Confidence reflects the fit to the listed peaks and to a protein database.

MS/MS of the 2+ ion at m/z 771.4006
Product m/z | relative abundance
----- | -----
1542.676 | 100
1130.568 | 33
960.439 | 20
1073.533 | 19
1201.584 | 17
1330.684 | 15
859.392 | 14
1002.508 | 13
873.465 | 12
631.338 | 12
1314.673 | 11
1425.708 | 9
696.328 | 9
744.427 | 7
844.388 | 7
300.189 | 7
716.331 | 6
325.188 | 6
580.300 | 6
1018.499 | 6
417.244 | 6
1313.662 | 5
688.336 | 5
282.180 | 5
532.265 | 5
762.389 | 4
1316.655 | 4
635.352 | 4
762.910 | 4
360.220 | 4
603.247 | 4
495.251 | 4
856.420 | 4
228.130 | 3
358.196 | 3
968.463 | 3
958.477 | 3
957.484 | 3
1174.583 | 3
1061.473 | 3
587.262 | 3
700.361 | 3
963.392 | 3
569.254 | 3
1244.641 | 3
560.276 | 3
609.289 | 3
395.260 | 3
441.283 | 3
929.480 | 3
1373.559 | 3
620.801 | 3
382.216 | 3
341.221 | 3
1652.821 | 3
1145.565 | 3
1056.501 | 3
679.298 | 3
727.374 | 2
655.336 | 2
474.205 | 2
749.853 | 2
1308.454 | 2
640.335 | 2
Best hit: VQIGALTYSNHPEI, confident, 99%
Chemical formula: C69H108N18O22 | Calculated monoisotopic mass: 1540.7886 Da | Mass error: -1.2 ppm | Backbone bonds with an ion: 9 of 13 | Organism: Mus musculus | Stretches of unproven order: V1-Q2, G4-A5, P12-I14
Fragment annotation:
b2	228.13
b3	341.22
y3	358.20
y4	495.25
y5	609.29
y6-17	679.30
y6	696.33
precursor-18(2+)	762.39
y7	859.39
y8	960.44
y9-17	1056.50
y9	1073.53
y11	1201.58
y12	1314.67
y13-17	1425.71

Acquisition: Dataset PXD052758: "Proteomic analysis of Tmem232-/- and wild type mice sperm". Taxonomy: Mus musculus. Sample details: material: sperm from caudal epididymis; time: 8 weeks old; multiplexed genotypes: Tmem232 knockout and wild type. The protease used was trypsin. The peptides were measured on timsTOF Pro. Fragment peaks have been charge-reduced to 1+ wherever their charge could be determined.